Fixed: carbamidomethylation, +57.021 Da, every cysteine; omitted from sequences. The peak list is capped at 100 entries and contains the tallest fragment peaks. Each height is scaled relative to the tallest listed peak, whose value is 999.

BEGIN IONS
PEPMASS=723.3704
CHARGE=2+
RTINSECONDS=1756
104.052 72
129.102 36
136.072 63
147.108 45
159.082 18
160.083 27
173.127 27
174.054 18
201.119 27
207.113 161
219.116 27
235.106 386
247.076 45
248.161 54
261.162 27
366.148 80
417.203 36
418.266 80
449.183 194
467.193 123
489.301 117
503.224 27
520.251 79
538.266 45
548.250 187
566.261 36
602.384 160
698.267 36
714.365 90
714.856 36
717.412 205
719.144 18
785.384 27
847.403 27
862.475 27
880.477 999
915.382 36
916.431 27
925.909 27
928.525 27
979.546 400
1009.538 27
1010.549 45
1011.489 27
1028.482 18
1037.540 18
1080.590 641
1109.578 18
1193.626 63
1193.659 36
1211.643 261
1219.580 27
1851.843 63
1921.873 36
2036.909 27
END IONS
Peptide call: AYMTVYDIAGLTK, probability 0.99
Monoisotopic mass: 1444.7272 Da; Intensity explained: 82%; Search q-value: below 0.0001; Measured neutral mass: 1444.726 Da; Order not shown by the fragments: A1-Y2, G10-L11, T12-K13
Peak annotations:
104.052 imm. M
129.102 y1-H2O
207.113 a2
235.106 b2
248.161 y2
366.148 b3
418.266 y4
449.183 b4-H2O
467.193 b4
489.301 y5
538.266 a5
548.250 b5-H2O
566.261 b5
602.384 y6
714.365 p-H2O^2+
714.856 p-NH3^2+
717.412 y7
862.475 y8-H2O
880.477 y8
979.546 y9
1028.482 b9
1080.590 y10
1193.626 y11-H2O
1211.643 y11

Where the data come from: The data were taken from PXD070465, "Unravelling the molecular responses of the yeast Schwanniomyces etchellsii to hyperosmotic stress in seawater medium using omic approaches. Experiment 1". Conditions of this sample: organism: Schwanniomyces etchellsii; strain: CECT 11406; material: yeast cells. The protein sample was treated with trypsin for digestion. The instrument in this experiment was TripleTOF 6600+.